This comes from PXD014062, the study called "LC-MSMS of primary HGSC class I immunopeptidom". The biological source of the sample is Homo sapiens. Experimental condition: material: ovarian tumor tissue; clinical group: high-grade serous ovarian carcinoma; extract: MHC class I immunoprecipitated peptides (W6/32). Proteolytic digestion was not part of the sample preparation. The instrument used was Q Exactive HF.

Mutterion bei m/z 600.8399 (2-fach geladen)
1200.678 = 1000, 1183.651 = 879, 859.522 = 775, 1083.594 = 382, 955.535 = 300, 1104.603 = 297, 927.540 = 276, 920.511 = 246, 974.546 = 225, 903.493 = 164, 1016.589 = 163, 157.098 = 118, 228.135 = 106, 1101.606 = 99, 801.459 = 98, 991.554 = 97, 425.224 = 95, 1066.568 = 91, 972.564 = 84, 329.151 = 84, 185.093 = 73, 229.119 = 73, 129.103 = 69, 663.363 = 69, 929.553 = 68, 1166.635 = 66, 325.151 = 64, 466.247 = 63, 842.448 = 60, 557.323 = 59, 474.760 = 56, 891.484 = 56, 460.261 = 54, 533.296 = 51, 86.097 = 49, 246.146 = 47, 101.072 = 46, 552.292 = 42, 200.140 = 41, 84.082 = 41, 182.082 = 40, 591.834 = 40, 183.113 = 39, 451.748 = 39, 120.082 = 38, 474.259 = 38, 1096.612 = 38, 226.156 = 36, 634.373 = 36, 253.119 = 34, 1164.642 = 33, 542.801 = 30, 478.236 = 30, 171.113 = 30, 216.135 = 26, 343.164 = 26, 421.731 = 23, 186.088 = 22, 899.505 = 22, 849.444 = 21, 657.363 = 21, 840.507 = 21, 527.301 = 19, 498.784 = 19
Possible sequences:
* SPSKTRGQIQV (0.99)
Modified residues: none; Formula: C50H89N17O17; Precursor mass error: +2.5 ppm; Cleavages seen: 8 of 10; Protein: Thymidine kinase, cytosolic (TK1, P04183); Precursor neutral mass: 1199.665 Da; Order not shown by the fragments: T5-R6, G7-Q8
Peak assignments:
m/z 246.146: y2
m/z 801.459: y7
m/z 929.553: y8
m/z 1016.589: y9
m/z 557.323: y10²⁺
m/z 185.093: b2
m/z 657.363: b6
m/z 842.448: b8
m/z 421.731: b8²⁺
m/z 955.535: b9
m/z 1083.594: b10
m/z 228.135: y2-H2O
m/z 229.119: y2-NH3
m/z 1096.612: y10-NH3
m/z 1066.568: b10-NH3
m/z 533.296: b10-H2O²⁺
m/z 157.098: a2
m/z 927.540: a9
m/z 591.834: precursor-H2O²⁺
m/z 1200.678: precursor
m/z 84.082: imm K-NH3
m/z 86.097: imm L/I
m/z 101.072: imm Q